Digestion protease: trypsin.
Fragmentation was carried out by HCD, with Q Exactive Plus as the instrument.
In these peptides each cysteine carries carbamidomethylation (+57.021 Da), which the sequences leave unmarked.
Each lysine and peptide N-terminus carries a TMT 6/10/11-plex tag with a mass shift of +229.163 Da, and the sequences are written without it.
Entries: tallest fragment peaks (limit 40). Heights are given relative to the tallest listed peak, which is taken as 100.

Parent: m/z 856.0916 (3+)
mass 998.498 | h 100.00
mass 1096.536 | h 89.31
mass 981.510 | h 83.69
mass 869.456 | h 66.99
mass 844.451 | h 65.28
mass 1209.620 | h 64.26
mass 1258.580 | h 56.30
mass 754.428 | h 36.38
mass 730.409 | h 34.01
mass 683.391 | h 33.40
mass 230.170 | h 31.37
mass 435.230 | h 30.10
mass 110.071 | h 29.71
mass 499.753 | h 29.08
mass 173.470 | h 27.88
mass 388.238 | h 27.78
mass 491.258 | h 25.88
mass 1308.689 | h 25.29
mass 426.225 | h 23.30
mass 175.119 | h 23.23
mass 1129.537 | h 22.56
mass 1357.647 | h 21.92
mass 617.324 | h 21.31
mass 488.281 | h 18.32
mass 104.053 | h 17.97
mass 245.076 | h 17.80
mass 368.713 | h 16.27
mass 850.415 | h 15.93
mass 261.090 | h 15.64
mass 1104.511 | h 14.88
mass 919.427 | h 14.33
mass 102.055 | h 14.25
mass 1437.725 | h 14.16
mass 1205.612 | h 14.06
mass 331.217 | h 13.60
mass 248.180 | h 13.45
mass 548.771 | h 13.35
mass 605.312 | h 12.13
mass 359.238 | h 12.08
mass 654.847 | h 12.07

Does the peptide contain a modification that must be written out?
No.

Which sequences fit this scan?
TGPPTADEMEVIDHNLEELAR
Match probability: 99%
Lower-ranked matches: none close

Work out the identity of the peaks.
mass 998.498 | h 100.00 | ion b8
mass 1096.536 | h 89.31 | ion y9
mass 981.510 | h 83.69 | ion y8
mass 869.456 | h 66.99 | ion b7
mass 844.451 | h 65.28 | ion y7
mass 1209.620 | h 64.26 | ion y10
mass 1258.580 | h 56.30 | ion b10
mass 754.428 | h 36.38 | ion b6
mass 730.409 | h 34.01 | ion y6
mass 683.391 | h 33.40 | ion b5
mass 230.170 | h 31.37 | ion tag ion
mass 435.230 | h 30.10 | ion ?
mass 110.071 | h 29.71 | ion imm. H
mass 499.753 | h 29.08 | ion ?
mass 173.470 | h 27.88 | ion ?
mass 388.238 | h 27.78 | ion b2
mass 491.258 | h 25.88 | ion y8 2+
mass 1308.689 | h 25.29 | ion y11
mass 426.225 | h 23.30 | ion ?
mass 175.119 | h 23.23 | ion y1
mass 1129.537 | h 22.56 | ion b9
mass 1357.647 | h 21.92 | ion b11
mass 617.324 | h 21.31 | ion y5
mass 488.281 | h 18.32 | ion y4
mass 104.053 | h 17.97 | ion imm. M
mass 245.076 | h 17.80 | ion int. DE
mass 368.713 | h 16.27 | ion ?
mass 850.415 | h 15.93 | ion p-NH3 3+
mass 261.090 | h 15.64 | ion int. EM
mass 1104.511 | h 14.88 | ion b18 2+
mass 919.427 | h 14.33 | ion ?
mass 102.055 | h 14.25 | ion imm. E
mass 1437.725 | h 14.16 | ion y12
mass 1205.612 | h 14.06 | ion ?
mass 331.217 | h 13.60 | ion b1
mass 248.180 | h 13.45 | ion ?
mass 548.771 | h 13.35 | ion y9 2+
mass 605.312 | h 12.13 | ion y10 2+
mass 359.238 | h 12.08 | ion y3
mass 654.847 | h 12.07 | ion y11 2+

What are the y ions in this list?
y1, y3, y4, y5, y6, y7, y8, y9, y10, y11 and y12.

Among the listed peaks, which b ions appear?
b1, b2, b5, b6, b7, b8, b9, b10, b11 and b18.